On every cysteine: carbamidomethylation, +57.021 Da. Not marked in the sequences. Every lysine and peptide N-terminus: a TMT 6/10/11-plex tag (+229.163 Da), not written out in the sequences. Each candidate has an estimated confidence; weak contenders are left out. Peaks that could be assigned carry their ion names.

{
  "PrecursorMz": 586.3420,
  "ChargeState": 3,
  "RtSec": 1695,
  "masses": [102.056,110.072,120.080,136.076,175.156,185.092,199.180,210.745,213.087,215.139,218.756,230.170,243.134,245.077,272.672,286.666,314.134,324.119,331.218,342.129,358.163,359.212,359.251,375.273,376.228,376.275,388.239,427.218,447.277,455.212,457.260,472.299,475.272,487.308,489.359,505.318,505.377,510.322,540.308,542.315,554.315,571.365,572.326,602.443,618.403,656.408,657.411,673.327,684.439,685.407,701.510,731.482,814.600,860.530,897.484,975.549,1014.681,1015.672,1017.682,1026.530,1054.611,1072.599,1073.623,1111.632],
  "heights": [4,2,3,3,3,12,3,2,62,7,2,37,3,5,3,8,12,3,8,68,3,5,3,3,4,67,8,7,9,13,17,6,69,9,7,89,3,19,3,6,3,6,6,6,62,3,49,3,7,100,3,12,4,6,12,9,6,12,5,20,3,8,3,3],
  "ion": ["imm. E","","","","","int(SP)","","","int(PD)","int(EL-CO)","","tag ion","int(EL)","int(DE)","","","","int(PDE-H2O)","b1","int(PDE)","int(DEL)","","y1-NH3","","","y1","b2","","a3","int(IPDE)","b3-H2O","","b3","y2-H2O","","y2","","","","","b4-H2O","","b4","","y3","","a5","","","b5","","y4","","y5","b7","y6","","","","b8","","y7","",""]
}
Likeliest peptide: TGSPIPDELLEK
Confidence in the match: firm
Formula: C73[13C]8H135N15[15N]2O25
Precursor error: +1.0 ppm
Intensity explained: 82%
Cleavages seen: 11 of 11
From protein: Thimet oligopeptidase (THOP1, A0A8V1AES1)
Protein positions: 524-535
Protein's organism: Gallus gallus
Neutral mass: 1756.004 Da
Order taken from the database: none

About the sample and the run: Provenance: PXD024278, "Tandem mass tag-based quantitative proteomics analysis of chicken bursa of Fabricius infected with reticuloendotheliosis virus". Taxonomy: Gallus gallus. Experimental condition: strain: specific-pathogen-free chicken; material: bursa of Fabricius; fraction: 8. Digestion protease: trypsin. Spectra were recorded on Q Exactive Plus using HCD fragmentation.